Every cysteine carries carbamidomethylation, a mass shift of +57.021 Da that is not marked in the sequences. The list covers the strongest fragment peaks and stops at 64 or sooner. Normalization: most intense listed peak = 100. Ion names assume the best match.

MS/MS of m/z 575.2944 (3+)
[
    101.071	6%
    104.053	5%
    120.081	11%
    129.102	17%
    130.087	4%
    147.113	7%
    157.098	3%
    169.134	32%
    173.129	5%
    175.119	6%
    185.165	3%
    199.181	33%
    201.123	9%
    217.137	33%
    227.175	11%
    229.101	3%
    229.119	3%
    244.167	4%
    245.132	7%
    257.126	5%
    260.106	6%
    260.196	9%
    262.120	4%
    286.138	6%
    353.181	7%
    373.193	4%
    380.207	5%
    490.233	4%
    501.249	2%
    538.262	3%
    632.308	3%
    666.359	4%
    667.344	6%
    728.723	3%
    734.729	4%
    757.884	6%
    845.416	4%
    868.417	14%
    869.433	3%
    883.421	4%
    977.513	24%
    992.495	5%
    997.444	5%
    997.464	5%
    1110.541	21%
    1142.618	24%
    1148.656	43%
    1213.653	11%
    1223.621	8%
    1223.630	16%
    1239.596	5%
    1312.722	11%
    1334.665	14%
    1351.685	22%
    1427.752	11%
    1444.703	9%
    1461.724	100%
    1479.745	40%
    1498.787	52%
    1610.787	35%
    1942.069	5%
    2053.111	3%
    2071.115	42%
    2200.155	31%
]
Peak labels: {"immonium Q": 101.071, "immonium M": 104.053, "y1": 175.119, "LL-CO internal": 199.181, "a2": 217.137, "LL internal": 227.175, "b2": 245.132, "QQ internal": 257.126, "MQ internal": 260.106, "b3": 373.193, "y8-H2O²⁺": 490.233, "b4": 501.249, "y4": 538.262, "y5": 666.359, "y11-H2O²⁺": 667.344, "y7": 868.417, "y8": 997.464, "y9": 1110.541, "y10": 1223.630, "y11-NH3": 1334.665, "y11": 1351.685, "y12-H2O": 1461.724, "y12": 1479.745, "y13": 1610.787}
Interpretation: LMQQLLESDKYAER, 99%
Theoretical neutral mass: 1722.8611 Da
Intensity explained: 47%
Bonds covered: 10 of 13
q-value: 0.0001
Species: Homo sapiens

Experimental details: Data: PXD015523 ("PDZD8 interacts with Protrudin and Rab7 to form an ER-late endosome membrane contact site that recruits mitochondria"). The sample analysed here came from Homo sapiens. Experimental condition: strain: HCT116; material: cells; treatment: DSP crosslinking; extract: immunoprecipitation, on-bead tryptic digest. Enzyme: trypsin. Instrument | Q Exactive Plus. Charge deconvolution was applied to those fragments whose charge was readable.